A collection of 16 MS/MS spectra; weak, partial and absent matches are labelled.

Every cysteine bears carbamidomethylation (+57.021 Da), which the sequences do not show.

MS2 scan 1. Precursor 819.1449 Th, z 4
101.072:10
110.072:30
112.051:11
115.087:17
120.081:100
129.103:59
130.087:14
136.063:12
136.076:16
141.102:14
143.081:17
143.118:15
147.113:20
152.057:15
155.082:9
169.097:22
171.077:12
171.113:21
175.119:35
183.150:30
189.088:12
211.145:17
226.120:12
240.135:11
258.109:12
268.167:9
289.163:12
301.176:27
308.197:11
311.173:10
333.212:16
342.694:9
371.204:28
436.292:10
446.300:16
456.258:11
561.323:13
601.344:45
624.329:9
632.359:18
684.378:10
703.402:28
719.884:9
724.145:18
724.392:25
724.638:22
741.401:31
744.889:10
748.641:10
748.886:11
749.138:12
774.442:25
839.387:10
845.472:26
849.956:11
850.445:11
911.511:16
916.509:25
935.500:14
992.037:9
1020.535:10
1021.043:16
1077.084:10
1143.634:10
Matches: no peptide assigned
Neutral mass: 3272.550 Da

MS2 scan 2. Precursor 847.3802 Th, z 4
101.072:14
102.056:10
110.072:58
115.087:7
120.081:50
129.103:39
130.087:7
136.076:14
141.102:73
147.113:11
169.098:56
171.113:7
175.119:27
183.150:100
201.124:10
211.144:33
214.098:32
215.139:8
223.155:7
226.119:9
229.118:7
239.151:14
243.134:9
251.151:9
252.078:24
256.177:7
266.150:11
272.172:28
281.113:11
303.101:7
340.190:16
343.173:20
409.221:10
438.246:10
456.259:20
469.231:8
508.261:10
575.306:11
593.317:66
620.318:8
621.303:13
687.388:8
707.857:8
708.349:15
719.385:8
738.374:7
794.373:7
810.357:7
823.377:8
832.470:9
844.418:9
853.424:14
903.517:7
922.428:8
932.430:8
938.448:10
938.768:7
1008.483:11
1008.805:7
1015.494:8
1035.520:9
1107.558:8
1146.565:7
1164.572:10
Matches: not identified
Neutral mass: 3385.492 Da

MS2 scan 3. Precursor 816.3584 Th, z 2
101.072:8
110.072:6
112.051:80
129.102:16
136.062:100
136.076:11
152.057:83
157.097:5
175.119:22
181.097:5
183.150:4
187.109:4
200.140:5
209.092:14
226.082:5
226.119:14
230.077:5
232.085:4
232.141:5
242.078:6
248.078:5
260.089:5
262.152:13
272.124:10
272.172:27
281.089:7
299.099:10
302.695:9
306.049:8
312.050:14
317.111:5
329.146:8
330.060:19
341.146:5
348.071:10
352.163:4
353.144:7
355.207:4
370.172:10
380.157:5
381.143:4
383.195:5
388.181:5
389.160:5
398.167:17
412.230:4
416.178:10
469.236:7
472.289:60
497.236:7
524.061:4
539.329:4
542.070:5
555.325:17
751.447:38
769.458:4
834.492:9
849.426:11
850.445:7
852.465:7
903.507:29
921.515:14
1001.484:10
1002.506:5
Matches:
#1 VGDGSVS(+79.97)TPVT(+79.97)PISR (confidence 50%)
#2 VGDGSVST(+79.97)PVT(+79.97)PISR (confidence 35%)
#3 VGDGS(+79.97)VSTPVT(+79.97)PISR (confidence 10%)
Same sequence; the site is what is uncertain.
Neutral mass: 1630.702 Da
Peak identities (first sequence): [(472.289, "y4"), (751.447, "y7-H3PO4"), (175.119, "y1"), (555.325, "y5-H3PO4"), (398.167, "b5-H2O"), (129.102, "a2"), (262.152, "y2"), (849.426, "y7"), (272.124, "b3"), (416.178, "b5"), (329.146, "b4"), (497.236, "b6-H2O"), (242.078, "internal-DGS-H2O"), (230.077, "internal-GDG"), (317.111, "internal-GDGS"), (388.181, "a5"), (157.097, "b2"), (260.089, "internal-DGS")]

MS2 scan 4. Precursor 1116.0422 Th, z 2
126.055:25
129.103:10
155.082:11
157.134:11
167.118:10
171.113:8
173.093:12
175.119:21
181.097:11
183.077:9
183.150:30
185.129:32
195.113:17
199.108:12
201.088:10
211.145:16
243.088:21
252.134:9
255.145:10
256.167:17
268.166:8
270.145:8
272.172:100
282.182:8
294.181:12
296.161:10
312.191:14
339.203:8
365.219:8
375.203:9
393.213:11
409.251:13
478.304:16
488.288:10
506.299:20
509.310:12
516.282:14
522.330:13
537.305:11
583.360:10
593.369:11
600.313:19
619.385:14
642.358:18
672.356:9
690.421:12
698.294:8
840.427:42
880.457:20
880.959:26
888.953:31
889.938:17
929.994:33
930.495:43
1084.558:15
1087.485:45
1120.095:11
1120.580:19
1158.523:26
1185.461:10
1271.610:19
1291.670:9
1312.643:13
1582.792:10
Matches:
#1 IAATPPPTIIAPSGMDSTAS(+79.97)PR (confidence 90%)
#2 IAATPPPTIIAPSGMDS(+79.97)TASPR (confidence 5%)
Same sequence; the site is what is uncertain.
Modifications: phosphorylation on S20
Molecular formula: C93H156N25O34PS
Intensity explained: 51%
Neutral mass: 2230.070 Da
Peak identities (first sequence): [(272.172, "y2"), (1087.485, "y11-H3PO4"), (840.427, "y17-H3PO4++"), (185.129, "b2"), (888.953, "y18-H3PO4++"), (1158.523, "y12-H3PO4"), (175.119, "y1"), (506.299, "internal-PPPTI"), (600.313, "y6-H3PO4"), (1271.610, "y13-H3PO4"), (256.167, "b3"), (619.385, "internal-PPPTII"), (312.191, "internal-PTI"), (409.251, "internal-PPTI"), (522.330, "internal-PPTII"), (294.181, "internal-PTI-H2O"), (593.369, "internal-PPTIIA"), (393.213, "internal-TPPP"), (157.134, "a2"), (1582.792, "y16-H3PO4"), (296.161, "internal-TPP"), (255.145, "y2-NH3"), (167.118, "b2-H2O"), (1185.461, "y11"), (252.134, "internal-ATP-H2O"), (339.203, "b4-H2O"), (698.294, "y6"), (282.182, "internal-IAP"), (270.145, "internal-ATP")]

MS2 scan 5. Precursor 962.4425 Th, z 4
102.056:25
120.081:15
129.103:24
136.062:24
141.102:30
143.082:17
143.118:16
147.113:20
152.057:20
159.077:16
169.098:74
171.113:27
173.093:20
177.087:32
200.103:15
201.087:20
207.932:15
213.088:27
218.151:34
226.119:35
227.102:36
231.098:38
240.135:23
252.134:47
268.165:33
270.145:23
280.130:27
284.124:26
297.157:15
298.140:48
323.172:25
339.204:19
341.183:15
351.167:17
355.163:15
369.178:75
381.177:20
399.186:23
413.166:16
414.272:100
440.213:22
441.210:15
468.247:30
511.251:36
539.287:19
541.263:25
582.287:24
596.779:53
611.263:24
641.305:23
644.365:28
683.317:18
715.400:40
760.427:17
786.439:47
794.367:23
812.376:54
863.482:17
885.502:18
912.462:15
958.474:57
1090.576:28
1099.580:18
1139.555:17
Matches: unknown
Neutral mass: 3845.741 Da

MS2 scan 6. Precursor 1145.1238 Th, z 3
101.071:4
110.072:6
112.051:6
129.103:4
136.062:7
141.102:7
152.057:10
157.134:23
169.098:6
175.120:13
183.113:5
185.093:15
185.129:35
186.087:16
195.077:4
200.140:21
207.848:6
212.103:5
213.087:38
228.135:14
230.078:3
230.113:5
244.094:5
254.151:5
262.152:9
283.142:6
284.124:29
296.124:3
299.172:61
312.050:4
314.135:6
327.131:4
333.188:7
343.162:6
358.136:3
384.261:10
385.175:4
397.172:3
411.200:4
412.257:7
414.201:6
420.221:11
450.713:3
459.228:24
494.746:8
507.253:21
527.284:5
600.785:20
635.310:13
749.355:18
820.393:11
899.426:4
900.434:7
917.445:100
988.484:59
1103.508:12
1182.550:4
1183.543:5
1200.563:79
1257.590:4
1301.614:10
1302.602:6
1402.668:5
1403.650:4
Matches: unassigned
Neutral mass: 3432.350 Da

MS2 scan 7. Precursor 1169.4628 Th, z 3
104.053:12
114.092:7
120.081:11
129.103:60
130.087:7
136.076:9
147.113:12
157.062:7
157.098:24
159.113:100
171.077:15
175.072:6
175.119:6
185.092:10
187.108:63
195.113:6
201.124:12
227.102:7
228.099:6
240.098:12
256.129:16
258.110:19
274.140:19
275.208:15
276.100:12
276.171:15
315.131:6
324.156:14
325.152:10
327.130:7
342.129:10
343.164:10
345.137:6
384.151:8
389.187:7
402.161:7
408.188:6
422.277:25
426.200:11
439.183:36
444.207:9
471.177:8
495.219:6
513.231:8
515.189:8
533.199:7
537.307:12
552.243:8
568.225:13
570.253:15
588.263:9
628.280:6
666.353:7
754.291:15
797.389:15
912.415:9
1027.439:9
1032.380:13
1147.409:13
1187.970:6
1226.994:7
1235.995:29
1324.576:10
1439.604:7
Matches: not identified
Neutral mass: 3505.367 Da

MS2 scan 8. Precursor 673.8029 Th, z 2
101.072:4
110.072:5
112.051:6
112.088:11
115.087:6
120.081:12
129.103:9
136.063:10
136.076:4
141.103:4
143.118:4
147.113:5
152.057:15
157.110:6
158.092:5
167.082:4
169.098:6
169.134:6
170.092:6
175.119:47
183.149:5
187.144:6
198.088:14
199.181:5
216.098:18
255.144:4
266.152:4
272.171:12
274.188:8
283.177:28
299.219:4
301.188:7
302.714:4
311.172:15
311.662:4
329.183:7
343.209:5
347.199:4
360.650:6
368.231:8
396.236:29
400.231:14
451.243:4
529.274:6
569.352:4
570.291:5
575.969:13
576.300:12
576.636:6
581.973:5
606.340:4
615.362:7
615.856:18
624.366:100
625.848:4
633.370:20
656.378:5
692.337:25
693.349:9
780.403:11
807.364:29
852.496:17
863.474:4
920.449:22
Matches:
#1 GGTIIDYEGS(+79.97)VR (confidence 99%)
Modifications: phosphorylation on S10
Molecular formula: C54H88N15O23P
Intensity explained: 35%
Neutral mass: 1345.591 Da
Peak identities: [(175.119, "y1"), (807.364, "y7-H3PO4"), (692.337, "y6-H3PO4"), (920.449, "y8-H3PO4"), (216.098, "b3"), (311.172, "b4-H2O"), (400.231, "y4-H3PO4"), (198.088, "b3-H2O"), (112.088, "imm(R-NH3)"), (693.349, "y6-H3PO4 13C"), (274.188, "y2"), (301.188, "a4"), (329.183, "b4"), (157.110, "y1-H2O"), (529.274, "y5-H3PO4"), (343.209, "y3-H3PO4"), (158.092, "y1-NH3"), (136.076, "imm(Y)")]

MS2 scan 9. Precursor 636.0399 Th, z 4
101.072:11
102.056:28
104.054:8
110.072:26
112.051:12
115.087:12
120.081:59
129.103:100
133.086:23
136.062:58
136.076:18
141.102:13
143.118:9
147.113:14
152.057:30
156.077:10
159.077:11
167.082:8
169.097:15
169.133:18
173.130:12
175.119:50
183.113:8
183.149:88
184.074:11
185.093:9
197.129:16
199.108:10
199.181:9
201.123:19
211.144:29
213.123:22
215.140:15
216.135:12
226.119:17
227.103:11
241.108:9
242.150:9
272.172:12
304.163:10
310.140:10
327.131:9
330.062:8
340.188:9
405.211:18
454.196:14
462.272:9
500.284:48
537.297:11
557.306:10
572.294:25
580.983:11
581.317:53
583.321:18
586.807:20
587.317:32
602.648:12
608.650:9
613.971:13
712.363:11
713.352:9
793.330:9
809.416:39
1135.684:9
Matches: no confident match
Neutral mass: 2540.130 Da

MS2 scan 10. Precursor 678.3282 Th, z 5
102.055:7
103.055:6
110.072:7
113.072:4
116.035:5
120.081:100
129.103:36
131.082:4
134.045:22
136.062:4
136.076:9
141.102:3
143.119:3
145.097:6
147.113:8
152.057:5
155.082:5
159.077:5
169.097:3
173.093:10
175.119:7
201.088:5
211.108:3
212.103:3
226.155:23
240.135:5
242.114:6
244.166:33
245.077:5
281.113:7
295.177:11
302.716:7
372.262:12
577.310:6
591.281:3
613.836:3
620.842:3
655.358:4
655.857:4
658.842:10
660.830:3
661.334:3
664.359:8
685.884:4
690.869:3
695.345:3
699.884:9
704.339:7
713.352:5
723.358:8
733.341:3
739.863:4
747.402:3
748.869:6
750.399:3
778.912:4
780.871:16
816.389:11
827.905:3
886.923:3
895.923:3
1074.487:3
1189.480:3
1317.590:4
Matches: no confident match
Neutral mass: 3386.605 Da

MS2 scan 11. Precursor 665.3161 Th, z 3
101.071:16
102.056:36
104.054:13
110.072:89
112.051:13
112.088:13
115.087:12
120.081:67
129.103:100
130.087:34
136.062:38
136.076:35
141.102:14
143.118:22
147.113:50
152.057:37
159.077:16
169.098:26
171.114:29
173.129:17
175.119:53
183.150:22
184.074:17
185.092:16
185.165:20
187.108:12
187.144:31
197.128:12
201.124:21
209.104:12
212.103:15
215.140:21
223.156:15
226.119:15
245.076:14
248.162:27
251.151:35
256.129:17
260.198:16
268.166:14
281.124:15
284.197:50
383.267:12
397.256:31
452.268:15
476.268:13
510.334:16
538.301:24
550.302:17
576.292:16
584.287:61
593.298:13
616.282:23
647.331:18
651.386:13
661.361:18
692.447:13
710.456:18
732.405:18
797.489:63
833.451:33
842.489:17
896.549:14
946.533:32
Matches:
#1 NPS(+79.97)LM(+15.99)GSDEAVSSLLHLK (confidence 70%)
#2 NPSLM(+15.99)GS(+79.97)DEAVSSLLHLK (confidence 25%)
Same sequence; the site is what is uncertain.
Neutral mass: 1992.926 Da
Peak identities (first sequence): [(129.103, "y1-H2O"), (110.072, "imm(H)"), (797.489, "y7"), (147.113, "y1"), (102.056, "imm(E)"), (130.087, "y1-NH3"), (397.256, "y3"), (710.456, "y6"), (260.198, "y2"), (510.334, "y4"), (212.103, "b2"), (281.124, "b3-H3PO4"), (896.549, "y8"), (104.054, "imm(M)"), (692.447, "y6-H2O")]

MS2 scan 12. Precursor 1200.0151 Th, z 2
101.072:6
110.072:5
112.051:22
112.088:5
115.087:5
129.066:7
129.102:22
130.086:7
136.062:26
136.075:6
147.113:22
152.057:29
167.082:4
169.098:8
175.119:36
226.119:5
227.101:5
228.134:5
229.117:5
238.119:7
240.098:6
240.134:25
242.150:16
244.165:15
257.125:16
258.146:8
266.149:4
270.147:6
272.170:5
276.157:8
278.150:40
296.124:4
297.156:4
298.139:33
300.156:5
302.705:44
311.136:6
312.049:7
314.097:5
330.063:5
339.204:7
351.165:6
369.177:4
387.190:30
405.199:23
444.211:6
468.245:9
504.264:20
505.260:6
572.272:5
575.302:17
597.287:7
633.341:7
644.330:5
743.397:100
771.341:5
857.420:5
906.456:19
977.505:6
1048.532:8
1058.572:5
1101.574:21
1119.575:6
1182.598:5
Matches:
#1 DSLQQADES(+79.97)PEAAAYPAAVEEK (confidence 99%)
Modifications: phosphorylation on S9
Molecular formula: C98H152N25O43P
Intensity explained: 58%
Neutral mass: 2398.016 Da
Peak identities: [(743.397, "y7"), (298.139, "b3-H2O"), (387.190, "y3-H2O"), (240.134, "internal-PAA"), (405.199, "y3"), (129.102, "y1-H2O"), (147.113, "y1"), (1101.574, "y11-H2O"), (504.264, "y4"), (906.456, "y8"), (575.302, "y5"), (257.125, "internal-QQ"), (242.150, "internal-LQ"), (468.245, "internal-PAAVE"), (1048.532, "y10"), (276.157, "y2"), (258.146, "y2-H2O"), (169.098, "internal-PA"), (339.204, "internal-PAAV"), (130.086, "y1-NH3"), (597.287, "internal-PAAVEE"), (977.505, "y9"), (101.072, "imm(Q)"), (505.260, "y4 13C"), (1119.575, "y11"), (136.075, "imm(Y)"), (444.211, "b4"), (572.272, "b5"), (300.156, "internal-AVE"), (229.117, "internal-VE"), (227.101, "internal-PE"), (369.177, "internal-PEAA")]

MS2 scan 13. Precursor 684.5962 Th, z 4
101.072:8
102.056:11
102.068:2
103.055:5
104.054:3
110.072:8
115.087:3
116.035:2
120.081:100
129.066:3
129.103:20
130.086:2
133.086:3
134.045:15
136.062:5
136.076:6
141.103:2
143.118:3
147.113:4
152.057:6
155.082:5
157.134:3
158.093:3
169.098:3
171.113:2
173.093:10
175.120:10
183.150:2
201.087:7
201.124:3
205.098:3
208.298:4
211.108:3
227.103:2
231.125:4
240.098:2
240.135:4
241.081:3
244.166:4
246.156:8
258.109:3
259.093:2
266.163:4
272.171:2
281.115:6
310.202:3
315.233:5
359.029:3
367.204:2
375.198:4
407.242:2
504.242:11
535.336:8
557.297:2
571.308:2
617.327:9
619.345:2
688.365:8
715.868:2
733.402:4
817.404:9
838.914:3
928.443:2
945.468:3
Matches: no confident match
Neutral mass: 2734.356 Da

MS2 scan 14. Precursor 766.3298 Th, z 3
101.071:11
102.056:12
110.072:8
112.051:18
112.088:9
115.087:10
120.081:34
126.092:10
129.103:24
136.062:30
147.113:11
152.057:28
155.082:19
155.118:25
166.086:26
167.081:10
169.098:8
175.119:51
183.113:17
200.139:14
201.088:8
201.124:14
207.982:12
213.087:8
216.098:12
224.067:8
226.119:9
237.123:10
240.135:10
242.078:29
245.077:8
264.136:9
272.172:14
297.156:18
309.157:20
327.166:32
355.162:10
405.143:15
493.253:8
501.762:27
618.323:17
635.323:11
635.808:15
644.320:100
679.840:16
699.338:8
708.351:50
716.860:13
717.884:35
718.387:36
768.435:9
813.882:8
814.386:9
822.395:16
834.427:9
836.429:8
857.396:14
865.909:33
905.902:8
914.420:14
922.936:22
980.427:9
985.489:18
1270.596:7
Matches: unidentified
Neutral mass: 2295.968 Da

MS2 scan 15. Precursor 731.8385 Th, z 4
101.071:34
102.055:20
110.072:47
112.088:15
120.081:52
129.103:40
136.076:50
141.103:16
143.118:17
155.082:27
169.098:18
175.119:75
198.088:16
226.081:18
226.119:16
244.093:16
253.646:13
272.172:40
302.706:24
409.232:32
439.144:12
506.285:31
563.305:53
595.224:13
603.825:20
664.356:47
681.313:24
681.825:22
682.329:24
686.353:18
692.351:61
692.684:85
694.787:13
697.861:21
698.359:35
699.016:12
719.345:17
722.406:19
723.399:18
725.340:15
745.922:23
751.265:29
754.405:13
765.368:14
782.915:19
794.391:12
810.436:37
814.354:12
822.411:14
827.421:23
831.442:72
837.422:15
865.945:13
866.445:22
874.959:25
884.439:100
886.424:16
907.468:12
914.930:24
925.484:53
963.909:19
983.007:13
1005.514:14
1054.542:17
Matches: not identified
Neutral mass: 2923.325 Da

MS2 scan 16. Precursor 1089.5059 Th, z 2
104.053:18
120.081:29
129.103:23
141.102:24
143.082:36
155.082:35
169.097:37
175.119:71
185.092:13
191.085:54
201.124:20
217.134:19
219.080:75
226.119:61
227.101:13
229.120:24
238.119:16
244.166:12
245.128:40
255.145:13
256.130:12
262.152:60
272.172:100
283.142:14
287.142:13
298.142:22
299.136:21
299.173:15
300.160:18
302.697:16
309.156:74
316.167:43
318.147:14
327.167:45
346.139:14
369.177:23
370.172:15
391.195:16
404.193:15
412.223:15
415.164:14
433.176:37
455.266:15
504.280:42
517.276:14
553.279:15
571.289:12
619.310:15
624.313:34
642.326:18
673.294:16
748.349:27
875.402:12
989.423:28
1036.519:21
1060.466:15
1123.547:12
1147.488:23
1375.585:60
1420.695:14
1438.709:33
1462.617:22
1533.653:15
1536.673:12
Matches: unidentified
Neutral mass: 2176.997 Da

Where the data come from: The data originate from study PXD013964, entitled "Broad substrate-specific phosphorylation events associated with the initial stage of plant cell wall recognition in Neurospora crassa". Origin (species): Neurospora crassa. Acquired on Q Exactive.